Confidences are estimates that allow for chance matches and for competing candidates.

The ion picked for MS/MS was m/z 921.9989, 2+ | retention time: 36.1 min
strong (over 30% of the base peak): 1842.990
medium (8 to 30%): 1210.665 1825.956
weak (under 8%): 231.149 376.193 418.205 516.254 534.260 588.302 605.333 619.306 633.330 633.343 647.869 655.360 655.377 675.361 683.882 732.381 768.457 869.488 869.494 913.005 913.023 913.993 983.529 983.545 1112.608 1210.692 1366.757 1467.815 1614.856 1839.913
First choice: LDFTGVVQNTITNHKR
Reliability: firm
Mods: none; Error: +4.6 ppm; Intensity explained: 83%; From protein: RHS repeat-associated core domain-containing protein (D1632_15395, A0A3M7L9P9); Residues whose order the peaks leave open: L1-D2, T12-R16
Peak identities:
b3: 376.193
b5-H2O: 516.254
b5: 534.260
a6: 605.333
b6: 633.330
y5: 655.360
y11²⁺: 655.377
y12-NH3²⁺: 675.361
y12²⁺: 683.882
b7: 732.381
y6: 768.457
y7: 869.494
precursor-H2O²⁺: 913.005
y8: 983.545
y10: 1210.665
y12: 1366.757
y13: 1467.815
y14: 1614.856
precursor: 1842.990

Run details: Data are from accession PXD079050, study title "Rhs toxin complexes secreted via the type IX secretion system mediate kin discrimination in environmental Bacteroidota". The sample was obtained from Chryseobacterium nematophagum. Conditions of this sample: material: culture supernatant (secreted proteins); genotype: wild type; time: overnight culture; extract: TCA precipitation. The protein sample was treated with trypsin for digestion. These spectra were measured on timsTOF HT.